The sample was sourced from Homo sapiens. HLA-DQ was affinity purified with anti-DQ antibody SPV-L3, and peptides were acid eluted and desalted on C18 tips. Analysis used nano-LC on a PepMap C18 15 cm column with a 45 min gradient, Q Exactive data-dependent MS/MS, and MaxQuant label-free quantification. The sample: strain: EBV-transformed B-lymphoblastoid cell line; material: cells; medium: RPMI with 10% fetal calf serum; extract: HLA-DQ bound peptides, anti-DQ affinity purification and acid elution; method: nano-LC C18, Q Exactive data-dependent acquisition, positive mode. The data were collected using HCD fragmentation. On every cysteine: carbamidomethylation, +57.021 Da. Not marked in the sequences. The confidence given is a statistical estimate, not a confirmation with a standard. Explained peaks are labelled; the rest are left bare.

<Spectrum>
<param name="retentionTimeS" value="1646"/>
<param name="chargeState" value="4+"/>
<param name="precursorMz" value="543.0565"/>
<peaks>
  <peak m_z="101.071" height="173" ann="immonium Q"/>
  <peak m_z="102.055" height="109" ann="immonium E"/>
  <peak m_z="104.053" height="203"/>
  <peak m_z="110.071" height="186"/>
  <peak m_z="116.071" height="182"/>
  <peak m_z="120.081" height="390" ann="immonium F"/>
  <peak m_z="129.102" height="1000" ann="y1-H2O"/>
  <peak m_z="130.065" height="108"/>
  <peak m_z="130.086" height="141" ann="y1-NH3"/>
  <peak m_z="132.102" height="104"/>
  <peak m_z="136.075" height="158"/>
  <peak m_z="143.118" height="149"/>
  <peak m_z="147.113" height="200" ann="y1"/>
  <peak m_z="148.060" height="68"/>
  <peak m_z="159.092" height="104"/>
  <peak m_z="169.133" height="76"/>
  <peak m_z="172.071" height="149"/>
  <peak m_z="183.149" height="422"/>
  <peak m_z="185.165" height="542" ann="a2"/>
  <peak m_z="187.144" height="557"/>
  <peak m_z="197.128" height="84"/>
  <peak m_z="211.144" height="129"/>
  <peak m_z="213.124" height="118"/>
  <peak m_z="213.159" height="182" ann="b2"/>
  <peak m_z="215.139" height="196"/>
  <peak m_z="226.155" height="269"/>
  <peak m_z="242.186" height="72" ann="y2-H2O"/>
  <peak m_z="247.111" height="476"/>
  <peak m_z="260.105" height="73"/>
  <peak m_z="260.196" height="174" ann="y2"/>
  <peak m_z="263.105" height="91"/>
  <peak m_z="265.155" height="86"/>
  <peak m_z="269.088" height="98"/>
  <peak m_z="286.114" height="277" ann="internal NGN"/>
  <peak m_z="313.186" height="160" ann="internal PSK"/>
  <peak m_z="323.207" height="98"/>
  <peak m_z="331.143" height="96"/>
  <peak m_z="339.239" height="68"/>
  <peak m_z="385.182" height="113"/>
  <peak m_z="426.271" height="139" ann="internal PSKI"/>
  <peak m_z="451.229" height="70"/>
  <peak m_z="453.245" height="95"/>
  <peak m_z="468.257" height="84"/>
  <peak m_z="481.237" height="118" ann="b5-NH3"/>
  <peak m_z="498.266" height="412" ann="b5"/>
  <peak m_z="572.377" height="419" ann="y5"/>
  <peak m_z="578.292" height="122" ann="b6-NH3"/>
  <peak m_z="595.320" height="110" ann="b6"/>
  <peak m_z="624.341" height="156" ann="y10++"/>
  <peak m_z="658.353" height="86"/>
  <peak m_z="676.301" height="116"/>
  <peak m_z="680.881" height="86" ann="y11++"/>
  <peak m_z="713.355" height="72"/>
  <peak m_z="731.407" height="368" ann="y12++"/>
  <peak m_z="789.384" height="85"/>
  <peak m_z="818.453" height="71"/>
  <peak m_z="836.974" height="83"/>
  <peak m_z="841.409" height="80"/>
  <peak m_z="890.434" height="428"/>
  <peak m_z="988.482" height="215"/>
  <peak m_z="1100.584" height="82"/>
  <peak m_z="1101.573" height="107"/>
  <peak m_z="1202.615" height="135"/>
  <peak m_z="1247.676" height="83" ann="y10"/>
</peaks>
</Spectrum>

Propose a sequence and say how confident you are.
VINGNPITIFQERDPSKIK
Probability correct: 0.99
Other candidates: none in contention

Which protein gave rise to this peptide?
Glyceraldehyde-3-phosphate dehydrogenase (GAPDH, P04406), residues 68 to 86.

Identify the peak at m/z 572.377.
The ion y5 gives the peak at m/z 572.377; it corresponds to the last 5 residues (PSKIK), charge 1+.